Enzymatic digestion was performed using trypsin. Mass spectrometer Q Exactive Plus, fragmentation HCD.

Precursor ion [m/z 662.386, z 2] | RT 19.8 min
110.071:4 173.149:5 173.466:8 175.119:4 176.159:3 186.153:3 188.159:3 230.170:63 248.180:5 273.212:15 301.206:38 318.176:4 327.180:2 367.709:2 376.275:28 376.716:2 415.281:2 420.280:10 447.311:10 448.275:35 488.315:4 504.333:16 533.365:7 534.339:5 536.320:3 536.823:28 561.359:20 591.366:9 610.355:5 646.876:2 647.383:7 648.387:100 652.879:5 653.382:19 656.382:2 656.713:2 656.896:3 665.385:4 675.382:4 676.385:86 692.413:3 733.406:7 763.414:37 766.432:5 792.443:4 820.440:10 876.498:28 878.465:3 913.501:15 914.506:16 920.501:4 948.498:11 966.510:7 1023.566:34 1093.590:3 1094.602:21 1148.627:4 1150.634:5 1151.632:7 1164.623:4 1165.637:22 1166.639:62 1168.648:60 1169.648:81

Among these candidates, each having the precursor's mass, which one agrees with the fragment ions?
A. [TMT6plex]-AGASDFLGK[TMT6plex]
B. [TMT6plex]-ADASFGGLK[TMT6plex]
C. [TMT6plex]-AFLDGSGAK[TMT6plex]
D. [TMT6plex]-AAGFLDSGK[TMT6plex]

C - [TMT6plex]-AFLDGSGAK[TMT6plex]. b and y ions matched in the spectrum: 4 for A, 4 for B, 15 for C and 5 for D.

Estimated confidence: 99%
Peaks accounted for: 230.170 is cleaved tag, 273.212 is a1, 301.206 is b1, 376.275 is y1, 420.280 is a2, 447.311 is y2, 448.275 is b2, 504.333 is y3, 533.365 is a3, 561.359 is b3, 591.366 is y4, 648.387 is y5, 653.382 is precursor-18^2, 676.385 is b4, 733.406 is b5, 763.414 is y6, 792.443 is a6, 820.440 is b6, 876.498 is y7, 920.501 is a8, 948.498 is b8, 1023.566 is y8